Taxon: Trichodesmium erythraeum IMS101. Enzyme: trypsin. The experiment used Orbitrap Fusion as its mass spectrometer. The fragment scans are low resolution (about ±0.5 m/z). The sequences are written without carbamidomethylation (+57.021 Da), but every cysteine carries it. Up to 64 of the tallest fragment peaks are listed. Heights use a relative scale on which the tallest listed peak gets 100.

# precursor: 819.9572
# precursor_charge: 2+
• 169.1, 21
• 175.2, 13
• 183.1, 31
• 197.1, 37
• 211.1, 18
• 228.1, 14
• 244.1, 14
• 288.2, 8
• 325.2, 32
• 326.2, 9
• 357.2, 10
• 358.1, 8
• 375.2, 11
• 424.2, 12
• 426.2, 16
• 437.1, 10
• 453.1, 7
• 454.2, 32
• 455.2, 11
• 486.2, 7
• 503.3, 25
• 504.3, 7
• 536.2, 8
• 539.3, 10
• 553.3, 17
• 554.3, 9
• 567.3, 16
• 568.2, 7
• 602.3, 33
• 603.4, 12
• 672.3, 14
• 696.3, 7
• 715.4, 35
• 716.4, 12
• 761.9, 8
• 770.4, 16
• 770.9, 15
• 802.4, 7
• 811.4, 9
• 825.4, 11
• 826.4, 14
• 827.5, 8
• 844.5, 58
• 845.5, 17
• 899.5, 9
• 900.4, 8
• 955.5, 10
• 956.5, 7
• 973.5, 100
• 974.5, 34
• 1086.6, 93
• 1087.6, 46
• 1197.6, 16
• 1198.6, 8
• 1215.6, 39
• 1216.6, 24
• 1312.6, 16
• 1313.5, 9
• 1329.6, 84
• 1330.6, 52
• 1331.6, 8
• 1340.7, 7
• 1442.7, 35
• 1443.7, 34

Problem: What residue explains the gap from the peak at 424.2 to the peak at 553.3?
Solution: The match is glutamate (E): gap 129.1, residue mass 129.0.

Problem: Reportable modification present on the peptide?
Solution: None.

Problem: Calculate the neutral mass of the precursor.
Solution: Neutral mass: 1637.900 Da; formula: (m/z − 1.00728) × 2.

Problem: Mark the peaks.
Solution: 175.2 is y1 | 288.2 is y2 | 375.2 is y3 | 503.3 is y4 | 602.3 is y5 | 715.4 is y6 | 844.5 is y7 | 973.5 is y8 | 1086.6 is y9 | 1215.6 is y10 | 1329.6 is y11 | 1442.7 is y12 | 770.4 is y13++ | 197.1 is b2 | 424.2 is b4 | 553.3 is b5 | 357.2 is y3-H2O | 486.2 is y4-NH3 | 826.4 is y7-H2O | 955.5 is y8-H2O | 1197.6 is y10-H2O | 1312.6 is y11-NH3 | 536.2 is b5-NH3 | 169.1 is a2 | 504.3 is y4 13C | 603.4 is y5 13C | 716.4 is y6 13C | 827.5 is y7-H2O 13C | 845.5 is y7 13C | 974.5 is y8 13C | 1087.6 is y9 13C | 1216.6 is y10 13C | 1313.5 is y11-NH3 13C | 1330.6 is y11 13C | 1443.7 is y12 13C

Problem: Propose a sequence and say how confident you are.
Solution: VPLNELEELVQSLR (prob. 99%)

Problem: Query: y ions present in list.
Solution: y1, y2, y3, y4, y5, y6, y7, y8, y9, y10, y11, y12 and y13.